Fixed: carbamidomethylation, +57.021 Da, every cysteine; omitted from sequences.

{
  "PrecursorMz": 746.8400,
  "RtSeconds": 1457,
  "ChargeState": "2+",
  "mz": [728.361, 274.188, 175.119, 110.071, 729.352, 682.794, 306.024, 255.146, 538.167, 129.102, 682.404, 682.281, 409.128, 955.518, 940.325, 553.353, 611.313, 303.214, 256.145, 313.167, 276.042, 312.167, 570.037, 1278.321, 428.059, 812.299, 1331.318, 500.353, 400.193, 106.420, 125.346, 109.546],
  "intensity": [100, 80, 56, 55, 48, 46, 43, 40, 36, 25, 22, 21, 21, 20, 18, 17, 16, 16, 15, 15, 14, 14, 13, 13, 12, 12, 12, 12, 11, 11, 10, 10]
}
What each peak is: 110.071 = immonium H | 129.102 = y1-H2O | 303.214 = y2 | 409.128 = b3 | 538.167 = b4 | 553.353 = y4 | 611.313 = y9++ | 682.404 = y5 | 940.325 = b7 | 955.518 = y7
Possible peptides: {"[-17.0265]-QCHECIEHIRK": "99%"}
PTMs: cyclisation to pyroglutamate on the N-terminus | Precursor error: -3.8 ppm | Backbone bonds with an ion: 6 of 10 | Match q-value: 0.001 | Protein match: Probable serine carboxypeptidase CPVL (CPVL, Q9H3G5) | Location: 270-280

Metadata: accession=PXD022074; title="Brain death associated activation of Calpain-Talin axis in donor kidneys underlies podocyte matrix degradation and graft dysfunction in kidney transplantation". The material is from Homo sapiens. The sample: run type: fraction series; material: kidney cortex biopsy, pooled; fraction: gel slice 13. Peptides were produced with trypsin as the protease. The experiment used Q Exactive HF as its mass spectrometer.